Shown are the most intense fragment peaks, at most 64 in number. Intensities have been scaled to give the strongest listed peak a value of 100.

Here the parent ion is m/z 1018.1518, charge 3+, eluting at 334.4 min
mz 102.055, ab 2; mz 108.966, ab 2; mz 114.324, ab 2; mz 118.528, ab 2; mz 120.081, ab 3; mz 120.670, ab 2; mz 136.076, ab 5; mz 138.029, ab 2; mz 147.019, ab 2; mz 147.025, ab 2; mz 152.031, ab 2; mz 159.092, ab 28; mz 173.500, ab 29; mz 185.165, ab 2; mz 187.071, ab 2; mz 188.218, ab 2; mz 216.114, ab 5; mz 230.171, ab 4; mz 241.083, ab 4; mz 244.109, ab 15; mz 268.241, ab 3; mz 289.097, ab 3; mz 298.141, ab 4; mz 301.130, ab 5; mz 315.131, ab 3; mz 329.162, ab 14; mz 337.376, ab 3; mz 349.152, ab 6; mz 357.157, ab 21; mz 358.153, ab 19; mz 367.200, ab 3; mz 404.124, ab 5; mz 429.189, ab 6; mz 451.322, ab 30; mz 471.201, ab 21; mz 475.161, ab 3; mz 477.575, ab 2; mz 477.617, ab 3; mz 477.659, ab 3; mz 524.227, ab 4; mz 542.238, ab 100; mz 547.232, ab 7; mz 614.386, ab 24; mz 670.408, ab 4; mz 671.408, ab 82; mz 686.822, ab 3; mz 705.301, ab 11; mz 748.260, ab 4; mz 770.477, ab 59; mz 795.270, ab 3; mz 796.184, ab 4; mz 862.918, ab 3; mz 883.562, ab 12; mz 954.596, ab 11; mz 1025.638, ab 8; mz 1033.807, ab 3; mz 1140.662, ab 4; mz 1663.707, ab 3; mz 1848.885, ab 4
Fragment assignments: 136.076 immonium Y, 159.092 immonium W, 187.071 int AD, 216.114 int GW-CO, 244.109 int GW, 289.097 int C(cam)Q, 301.130 int WN, 315.131 int QDA, 329.162 a3, 349.152 int NAY, 357.157 b3, 358.153 int GWN, 404.124 int C(cam)QD, 429.189 int GWNA, 451.322 y1, 471.201 b4, 475.161 int C(cam)QDA, 524.227 b5-H2O, 542.238 b5, 614.386 y2, 671.408 y3, 705.301 b6, 770.477 y4, 883.562 y5, 954.596 y6, 1025.638 y7, 1140.662 y8
Interpretation: (ac)-AGWNAYIDSLM(ox)ADGTC(cam)QDAAIVGYK(tmtpro) - very high, 99%
Mass error: +1.9 ppm
Explained intensity: 81%
Cleavages seen: 12 of 24
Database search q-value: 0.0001
Taxon: Mus musculus
Neutral mass: 3051.434 Da

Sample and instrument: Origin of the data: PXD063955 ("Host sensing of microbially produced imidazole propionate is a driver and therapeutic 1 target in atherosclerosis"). The material is from Mus musculus. The proteins had been digested by trypsin. Acquisition details: instrument Orbitrap Fusion, fragmentation HCD.